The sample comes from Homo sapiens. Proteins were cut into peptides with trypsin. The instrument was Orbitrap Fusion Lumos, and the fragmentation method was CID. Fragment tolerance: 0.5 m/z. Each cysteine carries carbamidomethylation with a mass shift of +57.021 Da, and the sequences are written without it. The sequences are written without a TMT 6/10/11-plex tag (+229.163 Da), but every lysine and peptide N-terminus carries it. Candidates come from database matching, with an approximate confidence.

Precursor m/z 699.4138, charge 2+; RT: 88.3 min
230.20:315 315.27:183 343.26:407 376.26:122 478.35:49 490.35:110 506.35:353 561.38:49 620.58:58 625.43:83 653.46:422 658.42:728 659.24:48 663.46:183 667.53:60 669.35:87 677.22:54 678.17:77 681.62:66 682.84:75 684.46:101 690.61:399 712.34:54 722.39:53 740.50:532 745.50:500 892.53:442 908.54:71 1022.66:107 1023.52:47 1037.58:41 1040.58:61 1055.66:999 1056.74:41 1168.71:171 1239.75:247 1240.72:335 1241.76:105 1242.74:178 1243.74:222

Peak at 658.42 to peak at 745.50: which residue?
They sit 87.08 apart, and that matches serine (S) (residue mass 87.03).

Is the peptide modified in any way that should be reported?
None.

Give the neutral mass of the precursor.
It is 1396.813 Da, since (m/z − 1.00728) × 2 gives that value.

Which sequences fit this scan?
{"IYFSPANK": "99%"}

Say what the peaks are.
315.27 a1 | 343.26 b1 | 376.26 y1 | 478.35 a2 | 490.35 y2 | 506.35 b2 | 561.38 y3 | 625.43 a3 | 653.46 b3 | 658.42 y4 | 659.24 y4 isotope | 690.61 parent-H2O^2+ | 722.39 b4-H2O | 740.50 b4 | 745.50 y5 | 892.53 y6 | 908.54 b6 | 1022.66 b7 | 1023.52 b7 isotope | 1037.58 y7-H2O | 1055.66 y7 | 1056.74 y7 isotope

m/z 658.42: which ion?
m/z 658.42 represents y4, namely the last 4 residues (PANK), charge 1+.

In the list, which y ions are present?
y1, y2, y3, y4, y5, y6 and y7.